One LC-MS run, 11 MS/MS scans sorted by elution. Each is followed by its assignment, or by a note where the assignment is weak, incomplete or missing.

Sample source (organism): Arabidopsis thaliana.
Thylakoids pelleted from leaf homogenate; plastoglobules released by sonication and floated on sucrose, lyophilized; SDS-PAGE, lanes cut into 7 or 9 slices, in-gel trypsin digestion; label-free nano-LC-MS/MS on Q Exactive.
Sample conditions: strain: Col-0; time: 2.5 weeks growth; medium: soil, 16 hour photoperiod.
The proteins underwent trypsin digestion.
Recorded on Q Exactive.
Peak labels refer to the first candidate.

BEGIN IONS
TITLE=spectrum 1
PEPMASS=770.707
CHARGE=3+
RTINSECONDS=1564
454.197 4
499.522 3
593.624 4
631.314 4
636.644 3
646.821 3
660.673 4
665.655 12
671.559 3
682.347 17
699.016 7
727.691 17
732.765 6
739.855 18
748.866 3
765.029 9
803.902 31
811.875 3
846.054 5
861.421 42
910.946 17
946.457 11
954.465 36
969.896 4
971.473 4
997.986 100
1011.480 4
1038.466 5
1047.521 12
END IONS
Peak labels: 954.465 is y8, 1011.480 is y9 +G, 631.314 is y11^2 +LH, 861.421 is y15^2, 997.986 is y18^2 +TGD, 739.855 is y13-NH3^2, 803.902 is y14-H2O^2, 765.029 is parent-NH3^3
Best hit: MAITGDPEAYLHGEELIEVAK + an aluminium ion in place of three protons (+23.958 Da) (site open), 30%

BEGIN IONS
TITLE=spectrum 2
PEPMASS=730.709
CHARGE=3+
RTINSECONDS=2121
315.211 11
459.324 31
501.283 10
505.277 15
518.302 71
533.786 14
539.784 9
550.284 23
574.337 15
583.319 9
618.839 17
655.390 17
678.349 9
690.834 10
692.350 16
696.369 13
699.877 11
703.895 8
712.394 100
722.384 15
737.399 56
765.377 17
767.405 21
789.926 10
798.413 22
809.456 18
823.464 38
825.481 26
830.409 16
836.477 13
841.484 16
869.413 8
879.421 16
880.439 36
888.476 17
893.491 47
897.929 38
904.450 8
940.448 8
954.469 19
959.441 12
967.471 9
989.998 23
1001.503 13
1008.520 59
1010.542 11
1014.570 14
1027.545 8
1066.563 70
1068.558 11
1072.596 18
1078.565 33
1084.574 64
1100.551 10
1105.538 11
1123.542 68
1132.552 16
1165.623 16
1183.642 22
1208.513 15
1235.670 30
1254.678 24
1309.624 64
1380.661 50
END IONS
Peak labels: 574.337 is y5, 737.399 is y6 +Y, 836.477 is y7 +V, 893.491 is y8 +G, 1008.520 is y9 +D, 1123.542 is y10 +D, 1309.624 is y11 +W, 1380.661 is y12 +A, 690.834 is y12^2, 869.413 is y17^2, 897.929 is y18^2 +G, 954.469 is y19^2 +I, 989.998 is y20^2 +A, 809.456 is b10, 1066.563 is b12 +AW, 1105.538 is y10-H2O
Best hit: LPAIGGSGGVAWDDGVYDGVRK isolated at M+1, 99%

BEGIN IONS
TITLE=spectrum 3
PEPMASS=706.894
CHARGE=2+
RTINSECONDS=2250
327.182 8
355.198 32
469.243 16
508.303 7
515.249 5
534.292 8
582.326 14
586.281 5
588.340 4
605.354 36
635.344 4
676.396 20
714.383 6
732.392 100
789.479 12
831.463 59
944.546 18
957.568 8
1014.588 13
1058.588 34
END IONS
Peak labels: 534.292 is y6, 635.344 is y7 +T, 732.392 is y8 +P, 831.463 is y9 +V, 944.546 is y10 +I, 1058.588 is y11 +N, 355.198 is b4, 469.243 is b5 +N, 582.326 is b6 +I, 714.383 is y8-H2O, 515.249 is int PTSTGA
Best hit: [Formyl]-AAALNIVPTSTGAAK, 35%

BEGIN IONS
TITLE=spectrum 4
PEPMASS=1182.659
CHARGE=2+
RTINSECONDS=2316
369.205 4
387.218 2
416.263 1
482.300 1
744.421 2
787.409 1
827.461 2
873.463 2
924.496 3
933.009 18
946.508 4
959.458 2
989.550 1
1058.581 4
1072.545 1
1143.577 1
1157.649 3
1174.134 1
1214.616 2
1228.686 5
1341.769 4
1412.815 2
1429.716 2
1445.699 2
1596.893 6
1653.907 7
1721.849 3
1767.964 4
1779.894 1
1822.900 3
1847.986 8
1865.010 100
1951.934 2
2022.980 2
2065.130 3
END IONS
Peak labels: 416.263 is y4, 744.421 is y7 +AAW, 873.463 is y8 +E, 1058.581 is y9 +K[Carbamidomethyl], 1157.649 is y10 +V, 1228.686 is y11 +A, 1341.769 is y12 +L, 1412.815 is y13 +A, 1596.893 is y15 +PS, 1653.907 is y16 +G, 827.461 is y16^2, 1767.964 is y17 +N, 1865.010 is y18 +P, 933.009 is y18^2, 989.550 is y19^2 +I, 2065.130 is y20 +S, 1847.986 is y18-NH3, 924.496 is y18-NH3^2, 482.300 is b5-H2O
Best hit: TVVSIPNGPSALAVK[Carbamidomethyl]EAAWGLAR, 75%

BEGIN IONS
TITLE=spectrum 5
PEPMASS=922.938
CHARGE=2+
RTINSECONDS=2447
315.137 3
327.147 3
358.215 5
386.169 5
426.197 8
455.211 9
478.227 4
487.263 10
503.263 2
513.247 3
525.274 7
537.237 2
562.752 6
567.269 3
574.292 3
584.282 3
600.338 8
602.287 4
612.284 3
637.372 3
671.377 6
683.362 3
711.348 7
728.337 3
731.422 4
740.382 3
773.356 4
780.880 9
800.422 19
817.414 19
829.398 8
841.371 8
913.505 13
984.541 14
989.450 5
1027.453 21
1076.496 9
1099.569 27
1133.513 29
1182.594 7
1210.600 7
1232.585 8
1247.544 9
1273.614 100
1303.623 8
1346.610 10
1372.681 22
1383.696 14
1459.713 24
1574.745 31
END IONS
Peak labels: 358.215 is y4, 600.338 is y6 +IE, 671.377 is y7 +A, 800.422 is y8 +E, 913.505 is y9 +I, 984.541 is y10 +A, 1099.569 is y11 +D, 1273.614 is y12 +C[Propionamide], 1372.681 is y13 +V, 1459.713 is y14 +S, 1574.745 is y15 +D, 386.169 is b4, 1027.453 is b10-H2O
Best hit: AAQDSVC[Propionamide]DAIEAIEGGPK, 90%

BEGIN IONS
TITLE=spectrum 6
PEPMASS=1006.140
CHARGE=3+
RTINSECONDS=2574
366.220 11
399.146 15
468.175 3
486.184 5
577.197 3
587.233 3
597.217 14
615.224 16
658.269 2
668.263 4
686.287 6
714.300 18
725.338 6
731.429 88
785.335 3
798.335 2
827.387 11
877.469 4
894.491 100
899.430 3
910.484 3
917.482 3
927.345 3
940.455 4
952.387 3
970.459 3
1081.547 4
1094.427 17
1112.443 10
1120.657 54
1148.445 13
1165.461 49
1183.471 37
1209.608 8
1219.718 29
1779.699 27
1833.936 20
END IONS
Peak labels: 731.429 is y6, 366.220 is y6^2, 894.491 is y7 +Y, 1120.657 is y9 +IL, 1219.718 is y10 +V, 1833.936 is y16, 917.482 is y16^2, 927.345 is b8, 1112.443 is b10 +GQ, 1183.471 is b11 +A, 877.469 is y7-NH3, 577.197 is b4-H2O, 1094.427 is b10-H2O, 1165.461 is b11-H2O, 1779.699 is b17-H2O, 486.184 is int PGEDS
Best hit: W[Oxidation]NYDGSSTGQAPGEDSEVILYPQAIFR, 35%

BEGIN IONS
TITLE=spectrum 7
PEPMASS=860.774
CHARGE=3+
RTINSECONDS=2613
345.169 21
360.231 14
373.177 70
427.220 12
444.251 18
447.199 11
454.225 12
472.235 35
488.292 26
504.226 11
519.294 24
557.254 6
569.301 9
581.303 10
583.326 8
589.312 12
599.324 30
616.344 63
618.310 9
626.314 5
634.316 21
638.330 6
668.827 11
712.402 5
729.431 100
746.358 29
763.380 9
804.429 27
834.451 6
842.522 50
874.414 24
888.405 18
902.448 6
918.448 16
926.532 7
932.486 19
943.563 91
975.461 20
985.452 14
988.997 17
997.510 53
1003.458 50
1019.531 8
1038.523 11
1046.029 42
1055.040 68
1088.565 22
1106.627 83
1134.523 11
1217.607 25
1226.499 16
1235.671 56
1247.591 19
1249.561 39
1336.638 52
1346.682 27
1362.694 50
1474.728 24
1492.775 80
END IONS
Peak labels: 360.231 is y3 +NVK, 488.292 is y4 +Q, 616.344 is y5 +Q, 729.431 is y6 +L, 842.522 is y7 +L, 943.563 is y8 +T, 1106.627 is y9 +Y, 1235.671 is y10 +E, 1492.775 is y12 +EQ, 1055.040 is y17^2, 373.177 is b4, 472.235 is b5 +V, 569.301 is b6 +P, 918.448 is b8 +W[Oxidation]F, 975.461 is b9 +G, 1088.565 is b10 +I, 1217.607 is b11 +E, 599.324 is y5-NH3, 712.402 is y6-NH3, 926.532 is y8-NH3, 1346.682 is y11-NH3, 1474.728 is y12-H2O, 997.510 is y16-H2O^2, 1046.029 is y17-H2O^2, 454.225 is b5-H2O, 444.251 is a5, 504.226 is int PW[Oxidation]FG, 746.358 is int PW[Oxidation]FGIE
Best hit: VSGEVPW[Oxidation]FGIEQEYTLLQQNVK, 60%; alternatively VSGEVP[Oxidation]WFGIEQEYTLLQQNVK, 10%
The site of the modification is ambiguous.

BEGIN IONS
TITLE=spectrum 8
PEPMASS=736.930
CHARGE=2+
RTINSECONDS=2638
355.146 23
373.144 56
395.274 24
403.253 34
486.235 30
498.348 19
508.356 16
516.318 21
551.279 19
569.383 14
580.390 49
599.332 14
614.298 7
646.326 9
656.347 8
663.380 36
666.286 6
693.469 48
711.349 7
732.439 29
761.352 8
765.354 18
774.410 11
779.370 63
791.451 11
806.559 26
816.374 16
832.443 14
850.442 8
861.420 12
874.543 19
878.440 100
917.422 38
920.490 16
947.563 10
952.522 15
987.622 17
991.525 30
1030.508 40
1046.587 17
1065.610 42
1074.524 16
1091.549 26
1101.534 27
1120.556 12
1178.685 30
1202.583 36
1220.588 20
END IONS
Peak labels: 874.543 is y8, 987.622 is y9 +I, 373.144 is b3 +EGW, 486.235 is b4 +I, 656.347 is b6 +IG, 952.522 is b9 +KPA, 1065.610 is b10 +I, 1178.685 is b11 +L, 355.146 is b3-H2O
Best hit: EGWIIGKPAILLY, 99%

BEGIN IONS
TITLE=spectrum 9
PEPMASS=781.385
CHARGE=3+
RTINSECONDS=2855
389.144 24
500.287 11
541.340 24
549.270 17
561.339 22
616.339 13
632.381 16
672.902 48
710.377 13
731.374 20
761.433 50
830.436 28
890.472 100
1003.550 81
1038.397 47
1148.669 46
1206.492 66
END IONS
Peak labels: 561.339 is y5, 632.381 is y6 +A, 761.433 is y7 +E, 890.472 is y8 +E, 1003.550 is y9 +L, 1038.397 is b9, 1206.492 is b11-H2O
Best hit: LTEEM[Oxidation]DSTDVSLLEEAMGIIK isolated at M+2, 90%

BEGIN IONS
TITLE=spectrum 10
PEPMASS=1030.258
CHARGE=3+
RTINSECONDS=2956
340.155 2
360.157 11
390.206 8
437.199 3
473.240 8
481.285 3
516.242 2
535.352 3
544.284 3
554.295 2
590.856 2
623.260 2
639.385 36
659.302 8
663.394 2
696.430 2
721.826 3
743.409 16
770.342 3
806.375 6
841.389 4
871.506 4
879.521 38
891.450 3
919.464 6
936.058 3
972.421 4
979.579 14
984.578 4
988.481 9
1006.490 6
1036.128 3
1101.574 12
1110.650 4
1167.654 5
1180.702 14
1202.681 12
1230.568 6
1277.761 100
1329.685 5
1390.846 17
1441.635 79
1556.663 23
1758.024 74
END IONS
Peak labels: 743.409 is y7, 871.506 is y8 +K, 984.578 is y9 +L, 1180.702 is y11 +PV, 590.856 is y11^2, 1277.761 is y12 +P, 639.385 is y12^2, 1390.846 is y13 +L, 1758.024 is y17, 879.521 is y17^2, 936.058 is y18^2 +I, 979.579 is y19^2 +S, 1036.128 is y20^2 +I, 1202.681 is y23^2 +ADF, 473.240 is y4-NH3, 554.295 is b5-H2O, 360.157 is int PDF, 659.302 is int PDFIAD
Best hit: IVPDFIADFISIPNGVLPPVLKPGVDISR, 90%

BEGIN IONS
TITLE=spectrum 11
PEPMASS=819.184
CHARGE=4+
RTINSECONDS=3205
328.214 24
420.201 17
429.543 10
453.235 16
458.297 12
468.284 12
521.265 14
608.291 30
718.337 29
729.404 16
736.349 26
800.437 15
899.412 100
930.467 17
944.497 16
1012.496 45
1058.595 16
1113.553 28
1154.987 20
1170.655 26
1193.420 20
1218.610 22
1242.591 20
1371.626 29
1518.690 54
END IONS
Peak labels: 420.201 is y4, 521.265 is y5 +T, 608.291 is y6 +S, 736.349 is y7 +Q, 899.412 is y8 +Y, 1012.496 is y9 +L, 1113.553 is y10 +T, 1242.591 is y11 +E, 1371.626 is y12 +E, 1518.690 is y13 +F, 718.337 is y7-H2O
Best hit: TLLVSAPGLGQYISGAILFEETLYQSTTDGK isolated at M+1, 90%